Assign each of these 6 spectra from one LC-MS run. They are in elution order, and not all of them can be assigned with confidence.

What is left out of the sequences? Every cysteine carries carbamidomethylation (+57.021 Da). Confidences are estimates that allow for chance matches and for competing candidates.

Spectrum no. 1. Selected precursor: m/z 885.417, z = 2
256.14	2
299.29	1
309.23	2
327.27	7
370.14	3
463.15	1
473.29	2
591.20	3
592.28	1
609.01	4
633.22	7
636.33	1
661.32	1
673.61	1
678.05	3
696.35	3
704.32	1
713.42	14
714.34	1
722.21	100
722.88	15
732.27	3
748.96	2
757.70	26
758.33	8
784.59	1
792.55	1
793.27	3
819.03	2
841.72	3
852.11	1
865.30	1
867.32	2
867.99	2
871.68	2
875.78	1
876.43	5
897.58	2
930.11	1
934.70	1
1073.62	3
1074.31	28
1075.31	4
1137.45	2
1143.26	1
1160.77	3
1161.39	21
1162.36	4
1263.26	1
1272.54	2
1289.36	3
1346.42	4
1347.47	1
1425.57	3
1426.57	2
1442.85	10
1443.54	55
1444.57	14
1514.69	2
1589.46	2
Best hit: SPAAPGQSPTGSVCYER[+6.0201]
ID confidence: very strong
Backbone bonds with an ion: 10 of 16; Order not shown by the fragments: P2-A3, T10-S12, C14-R17
Fragment assignments:
m/z 256.14: b3
m/z 309.23: b4-H2O
m/z 327.27: b4
m/z 591.20: b7-H2O
m/z 609.01: b7
m/z 633.22: y4
m/z 678.05: b8-H2O
m/z 696.35: b8
m/z 713.42: y13-H2O^2
m/z 722.21: y13^2
m/z 732.27: y5
m/z 748.96: y14-H2O^2
m/z 757.70: y14^2
m/z 793.27: b9
m/z 841.72: y16^2
m/z 1074.31: y9
m/z 1075.31: y9 iso1
m/z 1137.45: b13
m/z 1161.39: y10
m/z 1162.36: y10 iso1
m/z 1272.54: y11-NH3
m/z 1289.36: y11
m/z 1346.42: y12
m/z 1347.47: y12 iso1
m/z 1425.57: y13-H2O
m/z 1443.54: y13
m/z 1444.57: y13 iso1
m/z 1514.69: y14

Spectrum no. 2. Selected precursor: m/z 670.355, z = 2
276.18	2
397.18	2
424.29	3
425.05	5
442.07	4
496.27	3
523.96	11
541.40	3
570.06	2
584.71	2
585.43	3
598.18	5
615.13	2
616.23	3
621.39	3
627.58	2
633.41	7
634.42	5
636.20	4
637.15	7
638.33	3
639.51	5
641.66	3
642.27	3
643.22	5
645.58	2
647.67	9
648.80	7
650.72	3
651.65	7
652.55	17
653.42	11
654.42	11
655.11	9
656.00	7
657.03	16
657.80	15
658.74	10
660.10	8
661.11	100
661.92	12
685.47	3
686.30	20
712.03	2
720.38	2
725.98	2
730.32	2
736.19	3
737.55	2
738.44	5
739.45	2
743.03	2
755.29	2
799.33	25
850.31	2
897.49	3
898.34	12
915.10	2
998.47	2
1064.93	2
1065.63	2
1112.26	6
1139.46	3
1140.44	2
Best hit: QVDVVITCTGNK[+6.0201]
ID confidence: very strong
Backbone bonds with an ion: 4 of 11; Order not shown by the fragments: Q1-V4, C8-K12
Fragment assignments:
m/z 442.07: b4
m/z 523.96: b5-NH3
m/z 541.40: b5
m/z 636.20: b6-H2O
m/z 637.15: b6-NH3
m/z 638.33: b6-NH3 iso1
m/z 661.11: parent-H2O^2
m/z 686.30: y6
m/z 738.44: b7-NH3
m/z 739.45: b7-NH3 iso1
m/z 755.29: b7
m/z 799.33: y7
m/z 897.49: b8-H2O
m/z 898.34: y8
m/z 998.47: b9-H2O

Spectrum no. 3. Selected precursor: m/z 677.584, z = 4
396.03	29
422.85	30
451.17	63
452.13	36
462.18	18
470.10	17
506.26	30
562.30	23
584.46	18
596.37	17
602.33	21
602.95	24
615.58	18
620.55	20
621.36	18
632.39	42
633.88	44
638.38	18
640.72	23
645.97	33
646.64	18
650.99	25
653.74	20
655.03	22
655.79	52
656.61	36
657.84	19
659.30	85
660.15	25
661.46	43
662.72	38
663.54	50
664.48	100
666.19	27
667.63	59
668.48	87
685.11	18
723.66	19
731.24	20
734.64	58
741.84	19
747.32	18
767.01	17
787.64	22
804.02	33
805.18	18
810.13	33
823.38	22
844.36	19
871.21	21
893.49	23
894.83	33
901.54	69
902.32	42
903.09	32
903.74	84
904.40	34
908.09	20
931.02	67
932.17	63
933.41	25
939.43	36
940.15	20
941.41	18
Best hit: unidentified

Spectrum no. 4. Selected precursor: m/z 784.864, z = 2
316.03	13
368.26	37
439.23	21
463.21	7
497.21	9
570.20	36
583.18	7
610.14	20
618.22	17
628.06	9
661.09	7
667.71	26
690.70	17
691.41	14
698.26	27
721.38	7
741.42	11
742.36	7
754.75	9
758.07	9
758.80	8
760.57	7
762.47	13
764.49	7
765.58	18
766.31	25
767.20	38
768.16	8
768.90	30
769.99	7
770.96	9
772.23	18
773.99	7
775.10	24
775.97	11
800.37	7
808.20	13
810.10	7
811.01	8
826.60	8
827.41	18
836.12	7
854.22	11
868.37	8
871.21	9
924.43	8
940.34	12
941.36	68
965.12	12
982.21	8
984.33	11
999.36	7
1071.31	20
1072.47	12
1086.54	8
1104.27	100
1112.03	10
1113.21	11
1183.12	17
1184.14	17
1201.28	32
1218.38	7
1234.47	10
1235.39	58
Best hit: FSVMYNEQMASQK[+6.0201]
ID confidence: very strong
Backbone bonds with an ion: 9 of 12; Order not shown by the fragments: F1-S2, S11-K13
Fragment assignments:
m/z 316.03: b3-H2O
m/z 368.26: y3
m/z 439.23: y4
m/z 570.20: y5
m/z 610.14: b5-H2O
m/z 618.22: y10^2
m/z 628.06: b5
m/z 667.71: y11^2
m/z 698.26: y6
m/z 827.41: y7
m/z 854.22: b7-NH3
m/z 871.21: b7
m/z 924.43: y8-NH3
m/z 941.36: y8
m/z 982.21: b8-NH3
m/z 999.36: b8
m/z 1104.27: y9
m/z 1201.28: b10
m/z 1218.38: y10-NH3
m/z 1235.39: y10

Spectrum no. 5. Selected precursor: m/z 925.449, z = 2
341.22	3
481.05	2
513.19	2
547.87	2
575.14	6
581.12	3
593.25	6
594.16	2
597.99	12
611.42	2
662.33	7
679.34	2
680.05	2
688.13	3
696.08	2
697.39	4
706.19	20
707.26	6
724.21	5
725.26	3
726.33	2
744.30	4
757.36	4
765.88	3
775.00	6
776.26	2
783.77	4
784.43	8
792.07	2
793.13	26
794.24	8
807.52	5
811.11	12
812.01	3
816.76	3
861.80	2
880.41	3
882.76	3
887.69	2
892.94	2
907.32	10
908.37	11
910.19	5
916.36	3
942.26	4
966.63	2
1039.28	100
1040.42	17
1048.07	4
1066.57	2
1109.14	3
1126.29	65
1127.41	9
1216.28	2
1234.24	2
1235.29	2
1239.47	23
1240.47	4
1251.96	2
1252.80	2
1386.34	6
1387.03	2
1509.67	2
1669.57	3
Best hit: FASGTFLSPSASVQECR[+6.0201]
ID confidence: very strong
Backbone bonds with an ion: 10 of 16; Order not shown by the fragments: F1-G4, T5-F6, S10-A11, Q14-E15
Fragment assignments:
m/z 581.12: y4-NH3
m/z 593.25: b6-H2O
m/z 594.16: b6-H2O iso1
m/z 597.99: y4
m/z 680.05: y5-NH3
m/z 696.08: a7
m/z 697.39: y5
m/z 706.19: b7-H2O
m/z 707.26: b7-H2O iso1
m/z 724.21: b7
m/z 725.26: b7 iso1
m/z 744.30: y13^2
m/z 784.43: y6
m/z 793.13: b8-H2O
m/z 794.24: b8-H2O iso1
m/z 811.11: b8
m/z 812.01: b8 iso1
m/z 908.37: b9
m/z 916.36: parent-H2O^2
m/z 942.26: y8
m/z 1039.28: y9
m/z 1040.42: y9 iso1
m/z 1126.29: y10
m/z 1127.41: y10 iso1
m/z 1239.47: y11
m/z 1240.47: y11 iso1
m/z 1509.67: b15
m/z 1669.57: b16

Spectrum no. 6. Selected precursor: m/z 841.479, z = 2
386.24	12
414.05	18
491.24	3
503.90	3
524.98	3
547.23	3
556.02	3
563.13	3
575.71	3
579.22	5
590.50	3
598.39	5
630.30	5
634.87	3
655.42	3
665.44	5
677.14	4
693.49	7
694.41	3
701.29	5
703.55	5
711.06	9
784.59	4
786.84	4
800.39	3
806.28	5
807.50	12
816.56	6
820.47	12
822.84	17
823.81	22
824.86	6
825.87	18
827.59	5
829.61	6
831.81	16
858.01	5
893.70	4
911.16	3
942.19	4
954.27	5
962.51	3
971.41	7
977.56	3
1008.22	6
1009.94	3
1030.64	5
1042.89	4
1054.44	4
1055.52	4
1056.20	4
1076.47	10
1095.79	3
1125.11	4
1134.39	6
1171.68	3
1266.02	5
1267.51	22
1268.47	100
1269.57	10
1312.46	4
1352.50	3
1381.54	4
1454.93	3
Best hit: VSNIPSLIFLDATTGK[+6.0201]
ID confidence: moderate
Fragment assignments:
m/z 386.24: a4
m/z 414.05: b4
m/z 634.87: y12^2
m/z 711.06: y7 or b7
m/z 806.28: b8-H2O
m/z 1268.47: y12
m/z 1269.57: y12 iso1
m/z 1381.54: y13

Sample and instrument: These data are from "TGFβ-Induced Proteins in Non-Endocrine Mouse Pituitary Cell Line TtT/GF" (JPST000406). This one is from Mus musculus. Conditions of this sample: strain: TtT/GF; material: cultured cells; silac mix: vehicle (light) and SB431542 TGFβ receptor I inhibitor (heavy); fraction: fraction 10. For digestion, trypsin was used. Recorded on LTQ Orbitrap. The fragment scans are low resolution (about ±0.5 m/z).